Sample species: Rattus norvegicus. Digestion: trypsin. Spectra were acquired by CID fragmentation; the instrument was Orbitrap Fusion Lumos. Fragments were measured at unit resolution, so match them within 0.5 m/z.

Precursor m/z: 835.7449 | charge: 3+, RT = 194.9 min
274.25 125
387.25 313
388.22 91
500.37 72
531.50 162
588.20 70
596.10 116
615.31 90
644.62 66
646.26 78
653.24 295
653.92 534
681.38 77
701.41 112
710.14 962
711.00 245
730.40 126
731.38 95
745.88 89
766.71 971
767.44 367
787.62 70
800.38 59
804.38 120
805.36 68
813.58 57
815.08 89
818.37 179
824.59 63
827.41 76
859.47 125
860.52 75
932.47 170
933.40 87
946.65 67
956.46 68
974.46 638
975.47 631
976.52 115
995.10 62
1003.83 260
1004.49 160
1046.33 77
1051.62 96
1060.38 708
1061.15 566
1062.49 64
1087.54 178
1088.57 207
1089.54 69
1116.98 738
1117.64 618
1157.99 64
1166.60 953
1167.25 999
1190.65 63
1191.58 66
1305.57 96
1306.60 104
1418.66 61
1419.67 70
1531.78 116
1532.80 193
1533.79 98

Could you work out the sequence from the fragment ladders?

In neutral form, the 3+ precursor at m/z 835.7449 has a mass of 2504.213 Da.

y-ion series, C-terminus onward, starting at 19.018 (water plus a proton):
y2 274.25: +255.23 = a gap that could be R + V
y3 387.25: +113.00 = L/I
y4 500.37: +113.12 = L/I
y5 615.31: +114.94 = D
y6 730.40: +115.09 = D
y7 859.47: +129.07 = E
y8 974.46: +114.99 = D
y9 1087.54: +113.08 = L/I
End of the y ladder to MH+: 1417.68 = a stretch that the mass alone does not identify

Beginning at a proton (1.007), read the b ions from the N-terminus:
b? 804.38: +803.37 = a stretch that the mass alone does not identify
b? 932.47: +128.09 = Q
b? 1190.65: +258.18 = a mass that would fit E + E
b? 1305.57: +114.92 = D
b? 1418.66: +113.09 = L/I
b? 1531.78: +113.12 = L/I

Result: <803.37>Q<258.18>DLLDEDDLL<255.23>, incomplete where a mass is shown. Read L as L or I.

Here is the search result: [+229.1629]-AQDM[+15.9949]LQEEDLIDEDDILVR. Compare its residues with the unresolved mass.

The gap of 803.37 is [+229.1629]-AQDM[+15.9949]L, calculated 803.405.
The gap of 258.18 is EE, calculated 258.085.
The gap of 255.23 is VR, calculated 255.170.
The peptide's calculated mass is 2504.216 Da.

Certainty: confident
Peak assignments: y2 = 274.25, y3 = 387.25, y3+i = 388.22, y4 = 500.37, y5 = 615.31, b9^2 = 653.24, b10^2 = 710.14, y6 = 730.40, b11^2 = 766.71, y13^2 = 787.62, b5 = 804.38, b5+i = 805.36, b12-18^2 = 815.08, y7 = 859.47, y7+i = 860.52, b6 = 932.47, b6+i = 933.40, y8-18 = 956.46, y8 = 974.46, b15^2 = 1003.83, b16^2 = 1060.38, y9 = 1087.54, b17^2 = 1116.98, b8 = 1190.65, b9 = 1305.57, b10 = 1418.66, b11 = 1531.78